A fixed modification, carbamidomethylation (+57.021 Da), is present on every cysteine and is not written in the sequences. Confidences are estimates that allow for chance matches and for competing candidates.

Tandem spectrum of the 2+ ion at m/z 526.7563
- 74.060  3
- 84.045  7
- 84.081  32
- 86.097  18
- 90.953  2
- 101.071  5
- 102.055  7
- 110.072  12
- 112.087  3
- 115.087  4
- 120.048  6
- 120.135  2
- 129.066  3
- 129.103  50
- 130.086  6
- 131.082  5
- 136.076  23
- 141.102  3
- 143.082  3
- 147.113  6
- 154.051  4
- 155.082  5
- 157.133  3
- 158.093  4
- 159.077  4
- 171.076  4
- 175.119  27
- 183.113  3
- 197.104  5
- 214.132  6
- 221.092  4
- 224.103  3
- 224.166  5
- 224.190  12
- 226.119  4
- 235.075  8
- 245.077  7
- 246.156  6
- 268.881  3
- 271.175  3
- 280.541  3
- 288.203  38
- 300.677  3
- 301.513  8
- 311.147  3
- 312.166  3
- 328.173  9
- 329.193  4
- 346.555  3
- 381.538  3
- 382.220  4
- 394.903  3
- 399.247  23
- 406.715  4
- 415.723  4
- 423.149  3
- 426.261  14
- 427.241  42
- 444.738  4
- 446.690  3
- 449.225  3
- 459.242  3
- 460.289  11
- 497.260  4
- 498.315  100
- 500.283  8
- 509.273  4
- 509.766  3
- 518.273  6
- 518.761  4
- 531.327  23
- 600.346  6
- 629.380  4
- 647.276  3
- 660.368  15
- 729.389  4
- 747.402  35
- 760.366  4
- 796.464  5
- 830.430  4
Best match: ASM[Oxidation]SEATLAR [very strong]
Elemental formula: C41H73N13O17S
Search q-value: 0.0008
Source protein: Crp/Fnr family transcriptional regulator (OGH68_20050, A0ABY6I947)
Precursor neutral mass: 1051.498 Da
Residues the ladder does not order: A1-S2, T7-L8
Assigned peaks:
y_1	175.119
y_2	246.156
y_4	460.289
y_5	531.327
y_6	660.368
y_7	747.402
b_2	159.077
y_1-NH3	158.093
y_7-H2O	729.389
a_2	131.082
immonium T	74.060
immonium E-H2O	84.045
immonium L/I	86.097
immonium E	102.055
immonium R-NH3	112.087

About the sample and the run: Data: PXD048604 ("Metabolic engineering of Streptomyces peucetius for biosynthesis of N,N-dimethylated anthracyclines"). Source organism: Streptomyces peucetius subsp. caesius. Digestion protease: trypsin. Spectra were recorded on Q Exactive HF using HCD fragmentation.